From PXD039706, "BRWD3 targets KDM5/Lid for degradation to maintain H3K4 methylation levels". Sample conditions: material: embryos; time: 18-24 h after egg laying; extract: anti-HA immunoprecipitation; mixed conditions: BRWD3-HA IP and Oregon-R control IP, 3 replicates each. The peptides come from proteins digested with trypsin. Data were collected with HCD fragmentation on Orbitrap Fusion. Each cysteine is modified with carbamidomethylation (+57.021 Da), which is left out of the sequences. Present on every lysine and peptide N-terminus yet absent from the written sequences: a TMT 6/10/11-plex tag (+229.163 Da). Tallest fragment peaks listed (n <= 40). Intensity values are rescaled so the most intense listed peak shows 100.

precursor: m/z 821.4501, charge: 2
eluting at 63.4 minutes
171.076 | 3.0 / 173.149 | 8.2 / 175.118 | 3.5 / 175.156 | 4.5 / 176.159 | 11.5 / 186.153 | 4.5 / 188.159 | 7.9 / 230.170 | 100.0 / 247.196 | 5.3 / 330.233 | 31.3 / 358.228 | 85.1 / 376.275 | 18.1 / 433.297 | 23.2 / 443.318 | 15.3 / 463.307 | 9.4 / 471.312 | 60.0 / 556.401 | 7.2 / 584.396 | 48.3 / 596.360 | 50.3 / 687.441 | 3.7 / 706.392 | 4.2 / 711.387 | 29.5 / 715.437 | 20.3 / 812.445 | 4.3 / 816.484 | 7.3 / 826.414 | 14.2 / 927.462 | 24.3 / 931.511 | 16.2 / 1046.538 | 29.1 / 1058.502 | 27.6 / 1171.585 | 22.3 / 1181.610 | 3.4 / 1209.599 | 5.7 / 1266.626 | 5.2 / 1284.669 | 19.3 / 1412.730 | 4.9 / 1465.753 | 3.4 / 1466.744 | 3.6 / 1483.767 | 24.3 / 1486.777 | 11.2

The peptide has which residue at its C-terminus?
K, lysine.

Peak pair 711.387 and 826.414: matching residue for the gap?
The step is 115.027; aspartate (D) has residue mass 115.027 and matches it.

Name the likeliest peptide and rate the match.
QLLMTDDYGK (near certain)

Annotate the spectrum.
230.17 is whole tag; 330.23 is a1; 358.23 is b1; 376.28 is y1; 433.30 is y2; 443.32 is a2; 471.31 is b2; 556.40 is a3; 584.40 is b3; 596.36 is y3; 687.44 is a4; 711.39 is y4; 715.44 is b4; 812.45 is precursor-H2O(2+); 816.48 is b5; 826.41 is y5; 927.46 is y6; 931.51 is b6; 1046.54 is b7; 1058.50 is y7; 1171.59 is y8; 1181.61 is a8; 1209.60 is b8; 1266.63 is b9; 1284.67 is y9

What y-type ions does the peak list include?
y1, y2, y3, y4, y5, y6, y7, y8 and y9.

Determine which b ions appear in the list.
b1, b2, b3, b4, b5, b6, b7, b8 and b9.